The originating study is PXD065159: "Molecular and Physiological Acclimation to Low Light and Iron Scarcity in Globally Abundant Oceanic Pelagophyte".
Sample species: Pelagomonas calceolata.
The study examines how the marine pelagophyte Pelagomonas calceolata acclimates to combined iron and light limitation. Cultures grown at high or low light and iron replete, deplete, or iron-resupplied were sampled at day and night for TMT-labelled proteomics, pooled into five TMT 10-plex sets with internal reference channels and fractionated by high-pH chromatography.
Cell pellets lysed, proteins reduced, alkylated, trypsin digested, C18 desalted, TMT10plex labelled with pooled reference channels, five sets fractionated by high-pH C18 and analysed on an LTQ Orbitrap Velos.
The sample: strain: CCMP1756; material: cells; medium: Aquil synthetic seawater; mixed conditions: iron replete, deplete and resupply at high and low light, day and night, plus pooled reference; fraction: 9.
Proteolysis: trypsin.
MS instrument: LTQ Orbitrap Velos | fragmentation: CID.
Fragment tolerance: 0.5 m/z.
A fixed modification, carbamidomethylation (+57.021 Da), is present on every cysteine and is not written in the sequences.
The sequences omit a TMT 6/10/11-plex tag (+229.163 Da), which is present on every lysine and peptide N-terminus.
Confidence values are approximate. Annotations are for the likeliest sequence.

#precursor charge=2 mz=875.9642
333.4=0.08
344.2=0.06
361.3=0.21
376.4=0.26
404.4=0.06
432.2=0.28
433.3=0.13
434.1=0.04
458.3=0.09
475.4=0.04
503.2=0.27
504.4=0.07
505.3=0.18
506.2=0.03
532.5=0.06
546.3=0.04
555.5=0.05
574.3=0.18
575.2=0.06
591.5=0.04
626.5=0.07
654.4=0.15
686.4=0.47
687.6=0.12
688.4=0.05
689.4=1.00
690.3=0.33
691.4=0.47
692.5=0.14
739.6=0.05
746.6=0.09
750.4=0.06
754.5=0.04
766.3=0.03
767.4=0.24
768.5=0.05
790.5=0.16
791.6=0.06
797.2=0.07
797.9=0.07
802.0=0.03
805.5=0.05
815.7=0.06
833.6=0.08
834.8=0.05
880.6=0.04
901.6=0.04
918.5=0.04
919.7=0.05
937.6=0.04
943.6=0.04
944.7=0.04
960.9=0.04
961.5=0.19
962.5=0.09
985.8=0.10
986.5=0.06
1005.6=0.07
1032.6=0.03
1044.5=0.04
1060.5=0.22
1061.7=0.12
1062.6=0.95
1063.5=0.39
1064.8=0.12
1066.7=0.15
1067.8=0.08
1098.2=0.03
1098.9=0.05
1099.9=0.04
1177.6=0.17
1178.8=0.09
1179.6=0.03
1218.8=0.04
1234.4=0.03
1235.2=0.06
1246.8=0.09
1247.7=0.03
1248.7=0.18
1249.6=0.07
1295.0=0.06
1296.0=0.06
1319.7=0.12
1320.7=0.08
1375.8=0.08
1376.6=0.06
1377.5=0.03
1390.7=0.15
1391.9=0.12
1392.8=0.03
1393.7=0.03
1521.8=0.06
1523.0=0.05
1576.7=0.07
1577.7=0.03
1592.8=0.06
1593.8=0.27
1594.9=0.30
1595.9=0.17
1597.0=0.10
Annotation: 376.4 y(1)+ +K, 505.3 y(2)+ +E, 691.4 y(3)+ +W, 790.5 y(4)+ +V, 918.5 y(5)+ +Q, 1005.6 y(6)+ +S, 1062.6 y(7)+ +G, 1177.6 y(8)+ +D, 1248.7 y(9)+ +A, 1319.7 y(10)+ +A, 1390.7 y(11)+ +A, 361.3 b(1)+ +M, 432.2 b(2)+ +A, 503.2 b(3)+ +A, 574.3 b(4)+ +A, 689.4 b(5)+ +D, 961.5 b(8)+ +GSQ, 1060.5 b(9)+ +V, 1044.5 y(7)-H2O+, 333.4 a(1)+, 404.4 a(2)+, 475.4 a(3)+, 546.3 a(4)+, 1032.6 a(9)+, 504.4 b(3)+ M+1, 506.2 y(2)+ M+1, 575.2 b(4)+ M+1, 690.3 b(5)+ M+1, 692.5 y(3)+ M+1, 791.6 y(4)+ M+1, 962.5 b(8)+ M+1, 1063.5 y(7)+ M+1, 1178.8 y(8)+ M+1, 1249.6 y(9)+ M+1, 1320.7 y(10)+ M+1, 1391.9 y(11)+ M+1
First choice: MAAADGSQVWEK - 99%
PTMs: only the fixed ones; Molecular formula: C71[13C]8H125N17[15N]2O23S; Theoretical neutral mass: 1749.9126 Da; Error: +0.7 ppm; Matched intensity: 58%; Cleavages seen: 11 of 11; Species: Pelagomonas calceolata; Neutral mass: 1749.914 Da; Residues whose order the peaks leave open: none